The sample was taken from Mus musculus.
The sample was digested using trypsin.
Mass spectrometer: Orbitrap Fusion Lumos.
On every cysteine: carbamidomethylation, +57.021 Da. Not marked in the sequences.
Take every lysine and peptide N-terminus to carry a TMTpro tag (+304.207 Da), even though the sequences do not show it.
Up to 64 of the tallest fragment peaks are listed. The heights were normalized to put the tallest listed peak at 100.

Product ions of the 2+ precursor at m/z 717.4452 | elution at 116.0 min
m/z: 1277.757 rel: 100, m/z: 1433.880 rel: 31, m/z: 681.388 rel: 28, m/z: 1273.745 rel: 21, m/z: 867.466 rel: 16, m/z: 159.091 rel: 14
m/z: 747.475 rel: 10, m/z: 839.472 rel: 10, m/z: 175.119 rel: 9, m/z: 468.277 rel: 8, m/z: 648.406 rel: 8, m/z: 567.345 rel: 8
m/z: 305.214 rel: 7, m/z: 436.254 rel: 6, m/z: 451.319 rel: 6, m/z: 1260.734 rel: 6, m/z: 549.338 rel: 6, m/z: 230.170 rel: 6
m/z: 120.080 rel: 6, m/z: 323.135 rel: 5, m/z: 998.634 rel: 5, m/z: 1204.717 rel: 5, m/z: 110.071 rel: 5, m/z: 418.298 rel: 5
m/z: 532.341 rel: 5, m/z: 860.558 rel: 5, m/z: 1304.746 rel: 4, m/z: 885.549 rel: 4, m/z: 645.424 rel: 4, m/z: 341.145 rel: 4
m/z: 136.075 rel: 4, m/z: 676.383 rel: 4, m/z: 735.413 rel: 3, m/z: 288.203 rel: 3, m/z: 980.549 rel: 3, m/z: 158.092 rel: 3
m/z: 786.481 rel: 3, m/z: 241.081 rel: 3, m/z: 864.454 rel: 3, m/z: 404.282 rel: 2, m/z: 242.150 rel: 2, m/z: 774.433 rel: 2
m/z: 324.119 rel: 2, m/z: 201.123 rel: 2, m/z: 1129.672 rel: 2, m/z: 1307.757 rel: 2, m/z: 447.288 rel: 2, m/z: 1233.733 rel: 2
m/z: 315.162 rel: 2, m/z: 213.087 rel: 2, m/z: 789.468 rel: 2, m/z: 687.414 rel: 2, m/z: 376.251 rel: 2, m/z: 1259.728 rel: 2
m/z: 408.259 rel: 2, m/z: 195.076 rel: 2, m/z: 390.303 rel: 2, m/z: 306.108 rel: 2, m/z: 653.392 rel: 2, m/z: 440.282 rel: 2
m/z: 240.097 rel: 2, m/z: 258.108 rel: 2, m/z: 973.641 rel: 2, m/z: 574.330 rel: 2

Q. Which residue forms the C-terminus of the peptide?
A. R = arginine.

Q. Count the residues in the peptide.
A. 10 residues long.

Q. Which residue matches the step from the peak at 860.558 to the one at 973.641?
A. Gap 113.083: leucine or isoleucine (L/I), residue mass 113.084.

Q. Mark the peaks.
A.
y1-17 158.092
y1 175.119
cleaved tag 305.214
a1 408.259
b1 436.254
b2 549.338
y5 574.330
b3 648.406
y6 687.414
b4 747.475
y7 786.481
b5 860.558
y8 885.549
b6 973.641
y9 998.634
parent 1433.880

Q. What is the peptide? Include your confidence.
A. MLVVLLQGTR
Confidence: 0.99
Alternative assignments: none in contention